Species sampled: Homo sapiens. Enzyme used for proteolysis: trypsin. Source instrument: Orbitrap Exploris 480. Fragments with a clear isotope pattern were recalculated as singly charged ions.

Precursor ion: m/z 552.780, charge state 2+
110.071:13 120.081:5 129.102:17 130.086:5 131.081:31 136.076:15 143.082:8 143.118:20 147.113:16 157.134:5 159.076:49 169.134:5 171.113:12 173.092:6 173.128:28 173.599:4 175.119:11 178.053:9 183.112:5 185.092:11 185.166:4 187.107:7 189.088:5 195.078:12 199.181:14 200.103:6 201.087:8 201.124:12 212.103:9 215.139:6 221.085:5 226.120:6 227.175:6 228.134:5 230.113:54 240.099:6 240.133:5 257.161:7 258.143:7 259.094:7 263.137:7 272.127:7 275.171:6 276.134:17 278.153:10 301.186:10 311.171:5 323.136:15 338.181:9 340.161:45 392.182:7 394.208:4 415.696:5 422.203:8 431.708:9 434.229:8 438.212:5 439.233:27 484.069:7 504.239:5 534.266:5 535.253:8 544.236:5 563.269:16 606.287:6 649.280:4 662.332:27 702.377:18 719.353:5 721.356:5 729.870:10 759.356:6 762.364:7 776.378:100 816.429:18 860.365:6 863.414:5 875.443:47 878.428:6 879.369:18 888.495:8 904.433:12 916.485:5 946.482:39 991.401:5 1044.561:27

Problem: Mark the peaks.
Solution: y1-H2O 129.10, y1-NH3 130.09, a2 131.08, y1 147.11, b2 159.08, b3-H2O 212.10, b3 230.11, b4-H2O 311.17, y4 434.23, y5 563.27, y6 662.33, y7-NH3 759.36, y7 776.38, y8 875.44, y9 946.48

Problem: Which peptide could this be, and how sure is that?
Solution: SAAVNVEEGTK
Confidence: 99%
Other possibilities: none